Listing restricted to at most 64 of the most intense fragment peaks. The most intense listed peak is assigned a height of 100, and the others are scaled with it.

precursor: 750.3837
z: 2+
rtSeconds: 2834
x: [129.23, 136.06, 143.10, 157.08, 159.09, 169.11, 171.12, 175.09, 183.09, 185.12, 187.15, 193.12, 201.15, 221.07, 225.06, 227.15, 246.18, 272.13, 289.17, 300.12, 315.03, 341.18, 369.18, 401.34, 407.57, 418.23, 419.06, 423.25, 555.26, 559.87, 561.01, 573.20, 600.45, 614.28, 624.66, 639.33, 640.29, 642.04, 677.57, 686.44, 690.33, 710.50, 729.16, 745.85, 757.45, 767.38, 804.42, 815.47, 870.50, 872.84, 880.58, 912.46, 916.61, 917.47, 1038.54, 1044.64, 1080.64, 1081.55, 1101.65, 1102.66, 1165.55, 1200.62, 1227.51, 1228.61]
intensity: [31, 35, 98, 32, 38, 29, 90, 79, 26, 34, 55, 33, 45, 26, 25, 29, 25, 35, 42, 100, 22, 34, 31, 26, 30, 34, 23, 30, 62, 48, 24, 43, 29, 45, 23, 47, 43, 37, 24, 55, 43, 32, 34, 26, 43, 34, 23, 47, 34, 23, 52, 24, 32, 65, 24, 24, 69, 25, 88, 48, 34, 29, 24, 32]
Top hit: GLEVGQTFLHENR
Est. probability: 0.99
Alternative assignments: none in contention
Molecular formula: C65H102N20O21 | Share of listed intensity explained: 34% | Bond coverage: 10 of 12 | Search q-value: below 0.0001 | Precursor neutral mass: 1498.753 Da | Residues whose order the peaks leave open: G1-L2, F8-L9
Fragment annotation: 300.12 [b3+]; 143.10 [a2+]; 171.12 [b2+]; 1101.65 [y9+]; 175.09 [y1+]; 555.26 [y4+]; 1102.66 [y9+ isotope]; 815.47 [y6+]; 289.17 [y2+]; 272.13 [a3+]; 418.23 [y3+]; 157.08 [y1-H2O+]; 916.61 [y7+]; 1200.62 [y10+]; 1044.64 [y8+]; 804.42 [a8+]

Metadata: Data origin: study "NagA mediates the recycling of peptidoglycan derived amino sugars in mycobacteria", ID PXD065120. Organism: Mycolicibacterium smegmatis. Sample details: material: whole cells; medium: Middlebrook 7H9; time: mid-exponential phase (OD600 0.8); genotype: nagA deletion mutant. Protein digestion was performed with trypsin. The experiment used Orbitrap Fusion as its mass spectrometer. Fragment masses are of low resolution, good to about 0.5 m/z.